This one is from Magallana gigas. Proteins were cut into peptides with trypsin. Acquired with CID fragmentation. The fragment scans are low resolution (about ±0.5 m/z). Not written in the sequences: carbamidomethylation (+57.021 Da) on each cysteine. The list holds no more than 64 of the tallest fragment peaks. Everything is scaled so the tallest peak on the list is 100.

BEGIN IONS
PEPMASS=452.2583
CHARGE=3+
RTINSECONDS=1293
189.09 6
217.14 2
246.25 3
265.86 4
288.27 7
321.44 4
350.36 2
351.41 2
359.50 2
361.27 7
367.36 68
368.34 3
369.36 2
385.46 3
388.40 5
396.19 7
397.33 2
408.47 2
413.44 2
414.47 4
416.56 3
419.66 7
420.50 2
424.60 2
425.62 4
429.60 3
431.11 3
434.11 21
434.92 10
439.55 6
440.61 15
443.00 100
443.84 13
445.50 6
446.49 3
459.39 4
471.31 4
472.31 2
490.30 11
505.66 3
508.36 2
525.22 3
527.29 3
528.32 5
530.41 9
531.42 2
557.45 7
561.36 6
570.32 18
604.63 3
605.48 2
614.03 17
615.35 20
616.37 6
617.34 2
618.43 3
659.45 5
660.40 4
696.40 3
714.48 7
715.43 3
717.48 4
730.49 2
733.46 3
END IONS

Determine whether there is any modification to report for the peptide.
Modifications to report: none.

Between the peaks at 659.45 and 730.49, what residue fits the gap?
The gap is 71.04, which matches alanine (A), residue mass 71.04.

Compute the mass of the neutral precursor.
That works out to 1353.753 Da: (m/z − 1.00728) × 3.

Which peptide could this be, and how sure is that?
1. KLNDGPAEAAIKK | very likely, 90%

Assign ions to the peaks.
y9 2+ 443.00, y9-H2O 2+ or y9-NH3 2+ 434.11, y12 2+ 614.03, y5 530.41, b5 528.32, y6 659.45, y3 388.40, b4 471.31, y4 459.39, b7 696.40, y5 isotope 531.42, y7 730.49

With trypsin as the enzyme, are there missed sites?
2, namely after K1 and K12.